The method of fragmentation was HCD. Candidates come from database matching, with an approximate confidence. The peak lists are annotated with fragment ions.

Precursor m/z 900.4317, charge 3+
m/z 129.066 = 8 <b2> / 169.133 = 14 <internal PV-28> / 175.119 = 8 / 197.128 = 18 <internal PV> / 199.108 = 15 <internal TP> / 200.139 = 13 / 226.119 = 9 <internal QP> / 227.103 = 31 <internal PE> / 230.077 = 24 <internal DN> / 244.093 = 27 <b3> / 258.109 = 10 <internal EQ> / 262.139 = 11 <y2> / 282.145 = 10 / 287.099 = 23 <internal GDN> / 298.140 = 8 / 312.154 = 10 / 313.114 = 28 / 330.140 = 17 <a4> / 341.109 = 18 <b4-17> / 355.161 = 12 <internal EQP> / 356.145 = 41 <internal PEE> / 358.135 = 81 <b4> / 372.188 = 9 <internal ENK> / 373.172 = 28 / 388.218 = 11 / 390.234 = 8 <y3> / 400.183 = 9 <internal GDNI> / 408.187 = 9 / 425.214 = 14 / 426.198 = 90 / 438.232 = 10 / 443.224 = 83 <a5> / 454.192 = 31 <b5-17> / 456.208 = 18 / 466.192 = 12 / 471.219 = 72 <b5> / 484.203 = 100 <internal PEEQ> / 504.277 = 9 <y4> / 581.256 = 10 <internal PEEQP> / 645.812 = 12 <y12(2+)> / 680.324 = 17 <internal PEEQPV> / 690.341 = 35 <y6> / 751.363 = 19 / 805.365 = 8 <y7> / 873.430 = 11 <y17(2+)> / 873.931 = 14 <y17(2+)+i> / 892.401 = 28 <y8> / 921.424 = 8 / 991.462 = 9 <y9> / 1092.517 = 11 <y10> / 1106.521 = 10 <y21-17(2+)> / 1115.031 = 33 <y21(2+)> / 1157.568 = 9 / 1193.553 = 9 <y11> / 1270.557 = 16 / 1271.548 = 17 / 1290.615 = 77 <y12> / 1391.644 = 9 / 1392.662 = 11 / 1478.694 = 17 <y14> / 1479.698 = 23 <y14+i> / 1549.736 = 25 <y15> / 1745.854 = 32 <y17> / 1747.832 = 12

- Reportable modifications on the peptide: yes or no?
  Nope.

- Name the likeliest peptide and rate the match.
  * AGDNIPEEQPVASTPTTVSDGENKKD	99%

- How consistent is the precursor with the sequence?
  The calculated m/z equals 900.4263; accordingly, the error equals +6.0 ppm.

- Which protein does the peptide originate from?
  Thioredoxin-related transmembrane protein 2 (TMX2, Q9Y320), residues 270 to 295.

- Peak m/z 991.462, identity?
  m/z 991.462 = y9; the last 9 residues (VSDGENKKD), charge 1+.

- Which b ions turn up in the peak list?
  b2, b3, b4 and b5.